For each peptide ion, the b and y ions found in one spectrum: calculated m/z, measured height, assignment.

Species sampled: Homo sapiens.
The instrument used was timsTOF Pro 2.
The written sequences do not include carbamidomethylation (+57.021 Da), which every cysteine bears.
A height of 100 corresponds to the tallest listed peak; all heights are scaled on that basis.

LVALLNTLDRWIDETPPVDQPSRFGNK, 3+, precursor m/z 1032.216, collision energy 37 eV
465.246	45 y4
671.349	93 y12²⁺
721.873	98 y13²⁺
762.433	100 b13²⁺
786.394	52 y14²⁺
805.432	57 y7
877.478	81 b15²⁺
933.490	41 y8
1048.517	72 y9
1129.053	59 y19²⁺
1244.638	41 y11
1341.691	40 y12
1408.831	52 b12

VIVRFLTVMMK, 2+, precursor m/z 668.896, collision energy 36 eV
278.153	100 y2
409.194	65 y3
508.262	26 y4
609.310	72 y5
615.398	31 b5
722.394	44 y6
728.482	30 b6
829.529	45 b7
869.462	26 y7
928.598	34 b8
1025.563	36 y8
1059.638	84 b9
1190.679	9 b10

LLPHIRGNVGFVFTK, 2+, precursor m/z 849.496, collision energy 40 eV
248.160	46 y2
324.228	45 b3
395.229	100 y3
461.287	72 b4
494.297	66 y4
574.371	50 b5
641.366	91 y5
698.387	53 y6
730.472	38 b6
797.456	94 y7
911.499	36 y8
968.520	91 y9
1000.605	49 b9
1057.626	52 b10
1124.621	9 y10
1204.695	52 b11
1303.763	58 b12
1450.832	31 b13
1551.879	31 b14

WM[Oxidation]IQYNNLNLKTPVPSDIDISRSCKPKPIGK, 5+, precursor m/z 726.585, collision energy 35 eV
334.122	90 b2
414.271	44 y4
447.206	62 b3
542.366	70 y5
575.265	49 b4
639.419	59 y6
685.900	80 y12²⁺
738.328	65 b5
743.414	77 y13²⁺
768.387	90 b12²⁺
799.956	55 y14²⁺
852.371	50 b6
857.469	57 y15²⁺
866.448	67 b14²⁺
900.985	53 y16²⁺
914.974	79 b15²⁺
949.512	100 y17²⁺
966.414	41 b7
999.046	92 y18²⁺
1016.004	68 b17²⁺
1047.572	70 y19²⁺
1072.546	39 b18²⁺
1098.096	48 y20²⁺
1193.541	22 b9
1306.625	31 b10